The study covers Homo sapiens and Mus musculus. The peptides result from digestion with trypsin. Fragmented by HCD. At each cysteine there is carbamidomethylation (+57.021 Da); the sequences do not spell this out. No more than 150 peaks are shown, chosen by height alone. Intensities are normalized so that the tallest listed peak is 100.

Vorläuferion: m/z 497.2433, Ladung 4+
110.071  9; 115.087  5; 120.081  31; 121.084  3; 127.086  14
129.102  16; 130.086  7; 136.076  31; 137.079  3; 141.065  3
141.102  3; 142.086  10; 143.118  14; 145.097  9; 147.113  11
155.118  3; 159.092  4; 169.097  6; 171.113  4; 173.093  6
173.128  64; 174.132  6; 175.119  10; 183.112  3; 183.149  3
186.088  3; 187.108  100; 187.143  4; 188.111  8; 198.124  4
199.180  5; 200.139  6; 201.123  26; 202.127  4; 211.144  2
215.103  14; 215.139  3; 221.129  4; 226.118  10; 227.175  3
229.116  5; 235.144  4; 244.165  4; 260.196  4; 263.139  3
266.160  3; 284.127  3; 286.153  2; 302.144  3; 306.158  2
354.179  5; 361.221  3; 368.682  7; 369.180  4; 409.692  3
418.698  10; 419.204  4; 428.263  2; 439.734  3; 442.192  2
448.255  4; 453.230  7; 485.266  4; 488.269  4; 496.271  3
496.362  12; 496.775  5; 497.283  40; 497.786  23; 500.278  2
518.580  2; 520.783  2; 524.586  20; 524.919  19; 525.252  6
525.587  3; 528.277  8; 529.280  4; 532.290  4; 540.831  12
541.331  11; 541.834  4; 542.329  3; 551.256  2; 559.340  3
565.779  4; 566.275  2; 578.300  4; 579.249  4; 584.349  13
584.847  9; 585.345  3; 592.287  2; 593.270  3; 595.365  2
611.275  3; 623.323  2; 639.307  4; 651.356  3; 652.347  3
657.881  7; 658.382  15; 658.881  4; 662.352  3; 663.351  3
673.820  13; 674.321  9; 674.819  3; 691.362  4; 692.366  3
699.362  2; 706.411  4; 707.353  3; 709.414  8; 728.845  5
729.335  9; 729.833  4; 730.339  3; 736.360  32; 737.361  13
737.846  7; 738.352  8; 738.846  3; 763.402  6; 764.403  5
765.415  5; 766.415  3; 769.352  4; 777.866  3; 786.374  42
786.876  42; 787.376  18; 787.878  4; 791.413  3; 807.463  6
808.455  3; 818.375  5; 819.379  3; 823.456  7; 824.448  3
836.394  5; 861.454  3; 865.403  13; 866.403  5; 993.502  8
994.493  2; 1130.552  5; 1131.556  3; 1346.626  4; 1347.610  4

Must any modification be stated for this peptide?
No, none.

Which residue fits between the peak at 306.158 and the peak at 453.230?
The gap is 147.072, which matches phenylalanine (F), residue mass 147.068.

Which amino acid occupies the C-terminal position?
Arginine, written R.

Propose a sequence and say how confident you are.
DVSLPQSEHKEPWFMR (confidence 0.99)

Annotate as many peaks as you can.
110.071 -> Imm-H, 120.081 -> Imm-F, 121.084 -> Imm-F 13C, 159.092 -> Imm-W, 173.128 -> int. SL-CO, 174.132 -> int. SL-CO 13C, 175.119 -> y1, 183.112 -> int. SL-H2O, 183.149 -> int. LP-CO, 187.108 -> a2, 188.111 -> a2 13C, 198.124 -> int. PQ-CO, 201.123 -> int. SL, 202.127 -> int. SL 13C, 211.144 -> int. LP, 215.103 -> b2, 226.118 -> int. PQ, 266.160 -> int. HK, 284.127 -> b3-H2O, 306.158 -> y2, 368.682 -> y5 2+, 369.180 -> y5 2+ 13C, 442.192 -> int. PQSE, 453.230 -> y3, 524.586 -> y12 3+, 524.919 -> y12 3+ 13C, 525.252 -> y12 3+ 13C2, 525.587 -> y12 3+ 13C3, 565.779 -> y8 2+, 566.275 -> y8 2+ 13C, 579.249 -> int. PQSEH, 639.307 -> y4, 673.820 -> y10 2+, 674.321 -> y10 2+ 13C, 674.819 -> y10 2+ 13C2, 728.845 -> y11-H2O 2+, 729.335 -> y11-NH3 2+, 729.833 -> y11-NH3 2+ 13C, 730.339 -> y11-NH3 2+ 13C2, 736.360 -> y5, 737.361 -> y5 13C, 737.846 -> y11 2+, 738.352 -> y11 2+ 13C, 777.866 -> y12-NH3 2+, 786.374 -> y12 2+, 786.876 -> y12 2+ 13C, 787.376 -> y12 2+ 13C2, 787.878 -> y12 2+ 13C3, 865.403 -> y6, 866.403 -> y6 13C, 993.502 -> y7, 1130.552 -> y8, 1131.556 -> y8 13C, 1346.626 -> y10

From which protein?
Ganglioside-induced differentiation-associated protein 1-like 1 (GDAP1L1, Q96MZ0, Homo sapiens), residues 76 to 91; number of other genes with the same peptide: 1.